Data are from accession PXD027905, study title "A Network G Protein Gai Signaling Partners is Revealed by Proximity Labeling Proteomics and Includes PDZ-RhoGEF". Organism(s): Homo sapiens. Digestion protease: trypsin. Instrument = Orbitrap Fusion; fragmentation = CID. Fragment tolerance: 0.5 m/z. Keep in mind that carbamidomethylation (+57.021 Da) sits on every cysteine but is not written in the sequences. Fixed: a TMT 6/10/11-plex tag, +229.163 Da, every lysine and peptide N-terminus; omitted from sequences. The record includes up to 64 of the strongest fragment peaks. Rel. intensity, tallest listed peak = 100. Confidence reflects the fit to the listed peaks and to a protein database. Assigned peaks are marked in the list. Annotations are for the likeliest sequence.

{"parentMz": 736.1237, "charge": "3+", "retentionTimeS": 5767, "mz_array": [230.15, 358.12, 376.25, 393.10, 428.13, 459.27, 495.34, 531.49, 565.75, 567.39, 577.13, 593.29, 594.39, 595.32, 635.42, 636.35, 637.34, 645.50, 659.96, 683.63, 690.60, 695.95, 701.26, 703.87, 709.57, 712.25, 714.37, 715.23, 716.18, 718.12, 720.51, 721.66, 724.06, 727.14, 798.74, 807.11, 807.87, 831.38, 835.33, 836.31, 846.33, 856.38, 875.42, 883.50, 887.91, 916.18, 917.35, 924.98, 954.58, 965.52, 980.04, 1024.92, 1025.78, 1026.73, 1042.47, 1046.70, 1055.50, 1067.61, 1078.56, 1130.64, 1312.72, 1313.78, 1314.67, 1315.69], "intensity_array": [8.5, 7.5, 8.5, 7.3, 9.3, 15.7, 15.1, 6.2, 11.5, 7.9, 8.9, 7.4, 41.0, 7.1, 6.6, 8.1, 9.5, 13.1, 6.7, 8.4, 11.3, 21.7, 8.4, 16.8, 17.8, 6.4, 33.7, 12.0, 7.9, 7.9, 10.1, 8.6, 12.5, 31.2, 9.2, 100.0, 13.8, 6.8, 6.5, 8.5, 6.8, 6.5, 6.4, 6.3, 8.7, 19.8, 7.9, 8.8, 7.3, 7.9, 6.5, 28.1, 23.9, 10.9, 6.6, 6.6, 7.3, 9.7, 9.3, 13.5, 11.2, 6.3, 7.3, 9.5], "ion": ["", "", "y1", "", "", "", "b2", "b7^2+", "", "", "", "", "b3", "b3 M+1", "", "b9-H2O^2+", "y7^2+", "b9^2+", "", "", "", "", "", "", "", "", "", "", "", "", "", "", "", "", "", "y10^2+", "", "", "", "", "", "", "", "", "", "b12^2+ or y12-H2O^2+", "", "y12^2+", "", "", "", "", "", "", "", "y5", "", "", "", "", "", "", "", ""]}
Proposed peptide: QHVPLEQVEALKK (99%)
Mods: only the fixed ones | Chemical formula: C92[13C]12H175N22[15N]3O26 | Monoisotopic mass: 2205.3454 Da | Mass error: +1.8 ppm | Cleavages seen: 8 of 12 | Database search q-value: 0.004 | Taxon: Homo sapiens | Order not shown by the fragments: P4-E6, A10-K12